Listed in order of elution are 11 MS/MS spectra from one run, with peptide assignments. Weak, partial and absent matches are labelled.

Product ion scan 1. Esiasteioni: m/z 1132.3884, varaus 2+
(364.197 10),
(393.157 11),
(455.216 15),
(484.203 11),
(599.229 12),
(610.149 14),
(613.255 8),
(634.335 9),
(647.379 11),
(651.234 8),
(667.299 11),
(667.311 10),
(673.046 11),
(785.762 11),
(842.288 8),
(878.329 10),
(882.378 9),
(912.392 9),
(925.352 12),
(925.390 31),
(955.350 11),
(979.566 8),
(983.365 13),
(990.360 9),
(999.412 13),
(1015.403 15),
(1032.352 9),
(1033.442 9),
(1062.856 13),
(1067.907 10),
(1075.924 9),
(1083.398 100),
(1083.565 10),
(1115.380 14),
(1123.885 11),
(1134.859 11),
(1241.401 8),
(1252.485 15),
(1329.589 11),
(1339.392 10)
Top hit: AEGHSDDES[Phospho]DSEGSDSESTSR (prob. 30%); AEGHS[Phospho]DDESDSEGSDSESTSR (prob. 15%); AEGHSDDESDS[Phospho]EGSDSESTSR (prob. 15%)
Observed mass: 2262.762 Da
Ions assigned (top candidate): 925.390 y9+ | 1032.352 y19++ | 1339.392 b12+ | 983.365 y19-H3PO4++ | 1241.401 b12-H3PO4+ | 1083.398 p-H3PO4++ | 1123.885 p-NH3++

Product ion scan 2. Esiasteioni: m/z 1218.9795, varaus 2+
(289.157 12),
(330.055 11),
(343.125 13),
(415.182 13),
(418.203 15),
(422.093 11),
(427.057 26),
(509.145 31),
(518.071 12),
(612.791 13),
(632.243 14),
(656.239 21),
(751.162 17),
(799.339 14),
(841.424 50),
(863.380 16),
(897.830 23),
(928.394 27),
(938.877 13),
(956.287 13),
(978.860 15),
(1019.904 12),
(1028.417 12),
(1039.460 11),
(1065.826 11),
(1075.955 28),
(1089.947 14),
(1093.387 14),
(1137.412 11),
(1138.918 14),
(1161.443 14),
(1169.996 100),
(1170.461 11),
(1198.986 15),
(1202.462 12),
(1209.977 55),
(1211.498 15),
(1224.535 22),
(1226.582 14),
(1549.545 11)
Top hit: STPES[Phospho]GDSDKESVGSSSTSNEGGR (prob. 65%); S[Phospho]TPESGDSDKESVGSSSTSNEGGR (prob. 10%); STPESGDS[Phospho]DKESVGSSSTSNEGGR (prob. 10%)
Organism: Homo sapiens
Observed mass: 2435.944 Da
Ions assigned (top candidate): 289.157 y3+ | 418.203 y4+ | 1224.535 y13+ | 928.394 y19++ | 415.182 b4+ | 956.287 b9+ | 1075.955 y22-H3PO4++ | 1202.462 b12-H3PO4+ | 1169.996 p-H3PO4++ | 1209.977 p-H2O++

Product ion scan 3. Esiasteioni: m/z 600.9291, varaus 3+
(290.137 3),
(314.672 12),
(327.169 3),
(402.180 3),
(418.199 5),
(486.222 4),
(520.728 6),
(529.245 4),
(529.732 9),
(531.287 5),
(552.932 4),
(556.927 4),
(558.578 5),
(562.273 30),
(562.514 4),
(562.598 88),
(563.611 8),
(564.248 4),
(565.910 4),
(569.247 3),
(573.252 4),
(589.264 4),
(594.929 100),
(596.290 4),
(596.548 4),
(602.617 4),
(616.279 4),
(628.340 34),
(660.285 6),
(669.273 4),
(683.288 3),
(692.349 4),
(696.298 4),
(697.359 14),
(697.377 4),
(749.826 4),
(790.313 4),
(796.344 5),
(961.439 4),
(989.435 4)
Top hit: QPSPSHDGSLS[Phospho]PLQDR (prob. 85%)
PTMs: phosphorylation on S11
Organism: Homo sapiens
Observed mass: 1799.765 Da
Order taken from the database: Q1-P4, S5-S11, Q14-R16
Ions assigned: 418.199 y3+ | 531.287 y4+ | 628.340 y5+ | 314.672 y5++ | 696.298 y12++ | 697.359 y6-H3PO4+ | 616.279 b6-H2O+ | 989.435 b10-NH3+ | 683.288 b13-H2O++ | 594.929 p-H2O+++

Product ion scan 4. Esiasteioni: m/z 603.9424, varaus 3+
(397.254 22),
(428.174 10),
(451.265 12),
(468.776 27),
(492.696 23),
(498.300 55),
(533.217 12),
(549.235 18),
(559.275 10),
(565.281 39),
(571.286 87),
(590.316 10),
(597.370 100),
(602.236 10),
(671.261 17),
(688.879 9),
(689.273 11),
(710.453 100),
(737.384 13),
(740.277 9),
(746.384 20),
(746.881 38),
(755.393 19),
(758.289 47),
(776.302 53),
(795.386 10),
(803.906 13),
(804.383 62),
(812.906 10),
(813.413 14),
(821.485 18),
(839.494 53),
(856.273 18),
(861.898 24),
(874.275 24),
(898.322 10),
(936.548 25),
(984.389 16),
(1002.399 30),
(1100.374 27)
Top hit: SDDSKS[Phospho]SSPELVTHLK (prob. 50%); SDDSKSS[Phospho]SPELVTHLK (prob. 25%); SDDSKSSS[Phospho]PELVTHLK (prob. 20%)
Organism: Homo sapiens
Observed mass: 1808.805 Da
Ions assigned (top candidate): 397.254 y3+ | 498.300 y4+ | 597.370 y5+ | 710.453 y6+ | 839.494 y7+ | 936.548 y8+ | 468.776 y8++ | 804.383 y14++ | 861.898 y15++ | 533.217 b5+ | 874.275 b8+ | 1100.374 b10+ | 821.485 y7-H2O+ | 590.316 y11-H3PO4++ | 755.393 y14-H3PO4++ | 812.906 y15-H3PO4++ | 602.236 b6-H3PO4+ | 689.273 b7-H3PO4+ | 776.302 b8-H3PO4+ | 856.273 b8-H2O+ | 1002.399 b10-H3PO4+ | 571.286 p-H3PO4+++ | 451.265 internal-LVTH | 813.413 y15-H3PO4++ iso1

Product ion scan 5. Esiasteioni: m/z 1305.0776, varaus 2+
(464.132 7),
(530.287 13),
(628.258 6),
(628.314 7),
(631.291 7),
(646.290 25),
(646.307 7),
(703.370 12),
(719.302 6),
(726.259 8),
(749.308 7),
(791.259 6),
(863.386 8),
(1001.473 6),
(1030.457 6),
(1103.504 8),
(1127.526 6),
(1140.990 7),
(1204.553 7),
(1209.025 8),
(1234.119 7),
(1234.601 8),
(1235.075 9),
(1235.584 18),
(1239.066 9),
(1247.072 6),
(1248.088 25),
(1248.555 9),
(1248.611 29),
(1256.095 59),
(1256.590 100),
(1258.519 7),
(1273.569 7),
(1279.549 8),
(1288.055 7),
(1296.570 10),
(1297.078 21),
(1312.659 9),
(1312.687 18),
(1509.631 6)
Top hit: TRSWDSSSPVDRPEPEAAS[Phospho]PTTR (prob. 25%); TRSWDSSS[Phospho]PVDRPEPEAASPTTR (prob. 15%); TRSWDS[Phospho]SSPVDRPEPEAASPTTR (prob. 5%); TRSWDSS[Phospho]SPVDRPEPEAASPTTR (prob. 5%)
Observed mass: 2608.141 Da
Ions assigned (top candidate): 646.290 b5+ | 1103.504 b10+ | 1127.526 y21-H3PO4++ | 1209.025 b22-H2O++ | 1256.095 p-H3PO4++ | 1296.570 p-NH3++ | 1256.590 p-H3PO4++ iso1 | 1297.078 p-NH3++ iso1

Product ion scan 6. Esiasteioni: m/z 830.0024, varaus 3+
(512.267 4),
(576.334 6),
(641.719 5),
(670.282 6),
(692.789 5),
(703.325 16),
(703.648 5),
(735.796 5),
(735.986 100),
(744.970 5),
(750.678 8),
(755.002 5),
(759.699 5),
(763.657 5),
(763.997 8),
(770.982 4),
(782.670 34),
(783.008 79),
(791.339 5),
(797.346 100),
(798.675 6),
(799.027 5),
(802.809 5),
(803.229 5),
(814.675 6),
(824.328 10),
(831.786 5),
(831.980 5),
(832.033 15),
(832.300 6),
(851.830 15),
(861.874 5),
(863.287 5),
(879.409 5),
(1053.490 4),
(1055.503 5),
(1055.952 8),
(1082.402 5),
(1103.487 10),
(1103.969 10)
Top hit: TT[Phospho]PPPGRPPAPSS[Phospho]EEEDGEAVAH (prob. 20%); TT[Phospho]PPPGRPPAPS[Phospho]SEEEDGEAVAH (prob. 20%); T[Phospho]TPPPGRPPAPSS[Phospho]EEEDGEAVAH (prob. 5%); TTPPPGRPPAPS[Phospho]S[Phospho]EEEDGEAVAH (prob. 5%)
Observed mass: 2486.985 Da
Ions assigned (top candidate): 802.809 y15++ | 1103.487 y21++ | 735.986 y21+++ | 797.346 p-H3PO4+++ | 824.328 p-NH3+++

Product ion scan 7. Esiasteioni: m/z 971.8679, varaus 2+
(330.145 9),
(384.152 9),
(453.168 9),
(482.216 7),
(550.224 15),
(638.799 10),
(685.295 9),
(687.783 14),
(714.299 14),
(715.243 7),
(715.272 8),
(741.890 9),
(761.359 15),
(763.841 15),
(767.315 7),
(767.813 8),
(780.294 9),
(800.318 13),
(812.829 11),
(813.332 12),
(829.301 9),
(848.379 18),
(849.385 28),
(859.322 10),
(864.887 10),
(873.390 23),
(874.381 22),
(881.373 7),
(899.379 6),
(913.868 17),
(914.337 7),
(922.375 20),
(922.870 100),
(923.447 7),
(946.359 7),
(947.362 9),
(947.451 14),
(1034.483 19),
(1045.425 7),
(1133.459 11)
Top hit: GYYS[Phospho]PYSVSGSGSTAGS[Phospho]R (prob. 45%); GYYS[Phospho]PYSVSGSGS[Phospho]TAGSR (prob. 25%); GYYS[Phospho]PYSVSGSGST[Phospho]AGSR (prob. 15%); GYYSPYS[Phospho]VSGSGSTAGS[Phospho]R (prob. 5%)
Organism: Homo sapiens
Observed mass: 1941.721 Da
Ions assigned (top candidate): 715.272 y7+ | 859.322 y9+ | 946.359 y10+ | 1045.425 y11+ | 780.294 y15++ | 384.152 b3+ | 761.359 y9-H3PO4+ | 848.379 y10-H3PO4+ | 947.451 y11-H3PO4+ | 1034.483 y12-H3PO4+ | 687.783 y14-H2O++ | 812.829 y16-H3PO4++ | 453.168 b4-H3PO4+ | 550.224 b5-H3PO4+ | 800.318 b7-H3PO4+ | 899.379 b8-H3PO4+ | 922.870 p-H3PO4++ | 813.332 y16-H3PO4++ iso1

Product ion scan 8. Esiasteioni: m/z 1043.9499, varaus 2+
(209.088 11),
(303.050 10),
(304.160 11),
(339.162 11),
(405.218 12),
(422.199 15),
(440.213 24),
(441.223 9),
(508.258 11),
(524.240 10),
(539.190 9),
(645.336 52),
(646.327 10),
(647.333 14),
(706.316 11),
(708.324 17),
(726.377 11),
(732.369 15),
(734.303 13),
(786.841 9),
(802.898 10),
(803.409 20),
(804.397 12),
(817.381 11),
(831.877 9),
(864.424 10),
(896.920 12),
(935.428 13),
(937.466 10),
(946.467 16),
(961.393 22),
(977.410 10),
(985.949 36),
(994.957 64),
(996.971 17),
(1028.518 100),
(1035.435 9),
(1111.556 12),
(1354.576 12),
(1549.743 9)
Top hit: T[Phospho]PASTPVSGT[Phospho]PQASPMIER (prob. 55%); TPAS[Phospho]TPVSGT[Phospho]PQASPMIER (prob. 15%); TPAST[Phospho]PVSGT[Phospho]PQASPMIER (prob. 15%); T[Phospho]PASTPVS[Phospho]GTPQASPMIER (prob. 10%)
Organism: Homo sapiens
Observed mass: 2085.885 Da
Ions assigned (top candidate): 304.160 y2+ | 645.336 y5+ | 732.369 y6+ | 803.409 y7+ | 1028.518 y9+ | 734.303 b7+ | 1111.556 y10-H3PO4+ | 339.162 b4-H3PO4+ | 440.213 b5-H3PO4+ | 961.393 b10-H3PO4+ | 706.316 a7+ | 994.957 p-H3PO4++ | 1035.435 p-NH3++

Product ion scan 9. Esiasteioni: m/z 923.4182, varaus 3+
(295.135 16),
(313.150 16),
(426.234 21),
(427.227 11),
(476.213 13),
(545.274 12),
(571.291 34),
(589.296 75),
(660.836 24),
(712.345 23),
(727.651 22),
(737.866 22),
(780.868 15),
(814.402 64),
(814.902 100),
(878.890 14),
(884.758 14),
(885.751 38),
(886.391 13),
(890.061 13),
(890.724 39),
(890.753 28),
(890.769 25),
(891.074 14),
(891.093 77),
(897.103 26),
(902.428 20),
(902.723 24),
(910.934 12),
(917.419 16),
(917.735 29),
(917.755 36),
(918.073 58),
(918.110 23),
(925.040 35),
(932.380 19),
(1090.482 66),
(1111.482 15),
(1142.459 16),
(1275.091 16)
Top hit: LPNTYPNSSS[Phospho]PGPGGLGGSVHYATMAR (prob. 35%); LPNTYPNSS[Phospho]SPGPGGLGGSVHYATMAR (prob. 10%); LPNTYPNS[Phospho]SSPGPGGLGGSVHYATMAR (prob. 10%)
Observed mass: 2767.233 Da
Ions assigned (top candidate): 712.345 y6+ | 814.402 y17++ | 1090.482 y22++ | 426.234 b4+ | 589.296 b5+ | 571.291 b5-H2O+ | 890.769 p-H3PO4+++ | 917.419 p-H2O+++ | 313.150 internal-PNT | 476.213 internal-PNTY | 814.902 y17++ iso1 | 917.755 p-H2O+++ iso1

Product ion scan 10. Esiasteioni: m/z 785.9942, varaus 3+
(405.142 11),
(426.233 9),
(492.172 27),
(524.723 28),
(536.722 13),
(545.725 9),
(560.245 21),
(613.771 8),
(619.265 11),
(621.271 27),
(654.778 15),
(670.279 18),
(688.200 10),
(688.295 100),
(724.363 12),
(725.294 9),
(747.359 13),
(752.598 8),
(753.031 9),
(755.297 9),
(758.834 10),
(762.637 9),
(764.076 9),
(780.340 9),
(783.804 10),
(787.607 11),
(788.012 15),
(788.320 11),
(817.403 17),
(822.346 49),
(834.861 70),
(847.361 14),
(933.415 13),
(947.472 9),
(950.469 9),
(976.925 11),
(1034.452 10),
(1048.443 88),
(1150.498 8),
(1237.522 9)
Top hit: SAMDSPVPASM[Oxidation]FAPEPSS[Phospho]PGAAR (prob. 75%); SAMDSPVPASM[Oxidation]FAPEPS[Phospho]SPGAAR (prob. 15%)
Organism: Homo sapiens
Observed mass: 2354.961 Da
Ions assigned (top candidate): 725.294 y7+ | 822.346 y8+ | 1048.443 y10+ | 524.723 y10++ | 560.245 y11++ | 834.861 y16++ | 405.142 b4+ | 492.172 b5+ | 688.295 b7+ | 1237.522 b12+ | 724.363 y8-H3PO4+ | 950.469 y10-H3PO4+ | 670.279 b7-H2O+ | 621.271 internal-PASM[Oxidation]FA

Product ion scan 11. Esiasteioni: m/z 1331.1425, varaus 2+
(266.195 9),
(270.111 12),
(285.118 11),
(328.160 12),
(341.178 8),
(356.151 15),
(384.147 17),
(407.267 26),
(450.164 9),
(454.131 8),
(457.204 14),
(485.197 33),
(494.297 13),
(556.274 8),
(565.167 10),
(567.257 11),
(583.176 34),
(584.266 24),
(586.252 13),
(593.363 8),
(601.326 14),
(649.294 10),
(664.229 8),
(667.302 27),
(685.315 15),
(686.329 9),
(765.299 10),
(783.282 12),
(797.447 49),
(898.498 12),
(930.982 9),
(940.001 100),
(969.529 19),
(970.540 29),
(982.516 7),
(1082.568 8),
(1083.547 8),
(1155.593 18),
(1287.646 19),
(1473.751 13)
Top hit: TNS[Phospho]AEVTPPVLSVMGEATPVSIEPR (prob. 75%); T[Phospho]NSAEVTPPVLSVMGEATPVSIEPR (prob. 15%)
Organism: Homo sapiens
Observed mass: 2660.270 Da
Ions assigned (top candidate): 601.326 y5+ | 797.447 y7+ | 898.498 y8+ | 969.529 y9+ | 1155.593 y11+ | 940.001 y18++ | 454.131 b4+ | 583.176 b5+ | 783.282 b7+ | 930.982 y18-H2O++ | 285.118 b3-H3PO4+ | 356.151 b4-H3PO4+ | 485.197 b5-H3PO4+ | 565.167 b5-H2O+ | 584.266 b6-H3PO4+ | 664.229 b6-H2O+ | 685.315 b7-H3PO4+ | 494.297 internal-PPVLS | 593.363 internal-PPVLSV

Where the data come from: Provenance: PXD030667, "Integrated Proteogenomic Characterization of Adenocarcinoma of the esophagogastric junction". Sample from Homo sapiens. The digestion used trypsin. Recorded on autoflex.